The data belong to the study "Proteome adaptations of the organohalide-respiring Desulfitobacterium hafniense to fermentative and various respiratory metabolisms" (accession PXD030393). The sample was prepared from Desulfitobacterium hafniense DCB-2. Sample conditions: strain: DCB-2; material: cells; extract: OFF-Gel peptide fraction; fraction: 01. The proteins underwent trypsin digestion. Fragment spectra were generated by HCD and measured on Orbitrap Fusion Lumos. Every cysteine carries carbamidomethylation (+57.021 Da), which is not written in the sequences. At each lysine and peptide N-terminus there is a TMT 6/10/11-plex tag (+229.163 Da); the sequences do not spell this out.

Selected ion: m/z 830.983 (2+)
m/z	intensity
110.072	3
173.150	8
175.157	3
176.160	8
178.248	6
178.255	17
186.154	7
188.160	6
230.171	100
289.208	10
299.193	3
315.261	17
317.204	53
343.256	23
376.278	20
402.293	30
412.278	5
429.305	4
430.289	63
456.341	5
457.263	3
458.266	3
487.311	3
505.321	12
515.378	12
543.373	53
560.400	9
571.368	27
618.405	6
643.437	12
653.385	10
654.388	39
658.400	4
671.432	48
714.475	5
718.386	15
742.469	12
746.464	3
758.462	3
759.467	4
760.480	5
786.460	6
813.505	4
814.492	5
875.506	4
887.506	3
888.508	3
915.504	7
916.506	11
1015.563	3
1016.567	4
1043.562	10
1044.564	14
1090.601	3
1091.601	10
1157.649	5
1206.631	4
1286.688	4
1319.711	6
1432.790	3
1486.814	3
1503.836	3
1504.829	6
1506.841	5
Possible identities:
* LLDSQEQIEK | very high
Modifications: only the fixed ones
Calculated mass: 1659.9449 Da
Explained intensity: 39%
Bonds covered: 9 of 9
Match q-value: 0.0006
Protein: Chemotaxis protein CheA (Dhaf_4155, B8FTS1)
Location: 21-30
Measured neutral mass: 1659.951 Da
Order taken from the database: none
Assignments: y1 376.278 | y2 505.321 | y3 618.405 | y4 746.464 | y5 875.506 | y7 1090.601 | b1 343.256 | b2 456.341 | b3 571.368 | b4 658.400 | b5 786.460 | b6 915.504 | b7 1043.562 | y2-H2O 487.311 | a1 315.261 | a3 543.373 | a5 758.462 | a6 887.506 | a7 1015.563 | intact tag 230.171 | a6 M+1 888.508